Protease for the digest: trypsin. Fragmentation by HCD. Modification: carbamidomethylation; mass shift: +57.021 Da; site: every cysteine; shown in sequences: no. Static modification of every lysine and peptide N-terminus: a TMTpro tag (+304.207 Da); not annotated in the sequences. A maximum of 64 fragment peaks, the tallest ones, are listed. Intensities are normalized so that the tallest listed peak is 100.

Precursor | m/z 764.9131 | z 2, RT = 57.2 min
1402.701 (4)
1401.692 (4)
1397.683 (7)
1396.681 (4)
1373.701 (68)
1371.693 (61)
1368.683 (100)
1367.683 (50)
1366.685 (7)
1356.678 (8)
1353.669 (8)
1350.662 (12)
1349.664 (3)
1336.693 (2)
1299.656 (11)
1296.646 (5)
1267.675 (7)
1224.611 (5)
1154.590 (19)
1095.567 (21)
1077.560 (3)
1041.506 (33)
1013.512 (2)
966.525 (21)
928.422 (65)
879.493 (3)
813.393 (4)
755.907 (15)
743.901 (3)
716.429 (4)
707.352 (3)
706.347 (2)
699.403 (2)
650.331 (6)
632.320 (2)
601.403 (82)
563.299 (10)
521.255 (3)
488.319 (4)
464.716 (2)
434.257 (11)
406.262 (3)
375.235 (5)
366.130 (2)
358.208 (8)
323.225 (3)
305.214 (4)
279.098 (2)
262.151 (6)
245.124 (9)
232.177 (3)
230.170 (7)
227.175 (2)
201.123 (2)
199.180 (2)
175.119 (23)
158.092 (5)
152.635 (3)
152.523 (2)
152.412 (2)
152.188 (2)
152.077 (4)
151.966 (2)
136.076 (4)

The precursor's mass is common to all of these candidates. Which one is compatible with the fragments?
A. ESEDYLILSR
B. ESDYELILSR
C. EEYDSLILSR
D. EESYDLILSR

EESYDLILSR, choice D. Matched b and y ions: 13 for A, 11 for B, 13 for C and 17 for D.

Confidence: 99%
Labelled peaks: y5 601.403; b5 928.422; b6 1041.506; y1 175.119; y9 1095.567; y8 966.525; b7 1154.590; precursor-H2O^2+ 755.907; b1 434.257; b2 563.299; y2-NH3 245.124; y3-NH3 358.208; b8 1267.675; b3 650.331; y2 262.151; y1-NH3 158.092; y3 375.235; y4 488.319; y6 716.429; b4 813.393; Imm-Y 136.076; cleaved tag 305.214; y7 879.493; a1 406.262; y9-H2O 1077.560; internal LS 201.123; internal SYD 366.130; internal LI-CO 199.180; internal YD 279.098; a6 1013.512; internal LI 227.175; y6-NH3 699.403; b9-H2O 1336.693; b3-H2O 632.320